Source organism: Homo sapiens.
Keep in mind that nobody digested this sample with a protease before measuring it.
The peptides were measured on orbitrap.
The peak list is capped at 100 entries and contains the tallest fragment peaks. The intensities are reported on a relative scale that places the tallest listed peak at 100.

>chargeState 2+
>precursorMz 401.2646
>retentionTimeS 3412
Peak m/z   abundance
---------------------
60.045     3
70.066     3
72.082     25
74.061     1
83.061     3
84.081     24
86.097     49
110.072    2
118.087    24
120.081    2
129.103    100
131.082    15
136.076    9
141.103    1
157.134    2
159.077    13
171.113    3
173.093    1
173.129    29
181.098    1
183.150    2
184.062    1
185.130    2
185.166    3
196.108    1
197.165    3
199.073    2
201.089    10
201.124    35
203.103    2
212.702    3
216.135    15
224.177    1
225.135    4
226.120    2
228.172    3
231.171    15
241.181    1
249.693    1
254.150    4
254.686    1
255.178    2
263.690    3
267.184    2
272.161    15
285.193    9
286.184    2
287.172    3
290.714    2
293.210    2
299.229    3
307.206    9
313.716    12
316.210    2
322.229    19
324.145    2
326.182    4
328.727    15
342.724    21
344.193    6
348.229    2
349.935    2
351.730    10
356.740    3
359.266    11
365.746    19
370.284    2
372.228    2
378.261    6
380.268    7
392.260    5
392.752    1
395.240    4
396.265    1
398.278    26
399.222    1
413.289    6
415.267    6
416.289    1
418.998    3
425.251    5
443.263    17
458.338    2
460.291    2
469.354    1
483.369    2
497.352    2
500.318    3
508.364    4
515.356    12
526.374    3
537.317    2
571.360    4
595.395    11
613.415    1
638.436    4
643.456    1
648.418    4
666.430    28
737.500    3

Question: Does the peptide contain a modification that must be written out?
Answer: No, none to report.

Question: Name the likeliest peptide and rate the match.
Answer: ASKGVKLV (0.99)

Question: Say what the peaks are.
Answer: 118.087 y1+; 231.171 y2+; 359.266 y3+; 458.338 y4+; 515.356 y5+; 643.456 y6+; 322.229 y6++; 365.746 y7++; 159.077 b2+; 287.172 b3+; 344.193 b4+; 443.263 b5+; 571.360 b6+; 286.184 b6++; 342.724 b7++; 313.716 y6-NH3++; 356.740 y7-H2O++; 326.182 b4-H2O+; 425.251 b5-H2O+; 666.430 b7-H2O+; 131.082 a2+; 415.267 a5+; 392.260 p-H2O++; 392.752 p-NH3++; 216.135 int SK; 228.172 int VK; 285.193 int KGV; 372.228 int SKGV; 398.278 int GVKL; 413.289 int KGVK; 60.045 immonium S; 72.082 immonium V; 84.081 immonium K-NH3; 86.097 immonium L/I

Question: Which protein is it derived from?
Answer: Alpha-actinin-1 (ACTN1, P12814), residues 101 to 108; it is shared, with other genes numbering 3.

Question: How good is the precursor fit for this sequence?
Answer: Theory gives m/z 401.2633; the error is then +3.3 ppm.

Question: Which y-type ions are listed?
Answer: y1, y2, y3, y4, y5, y6 and y7.

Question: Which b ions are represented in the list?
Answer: b2, b3, b4, b5, b6 and b7.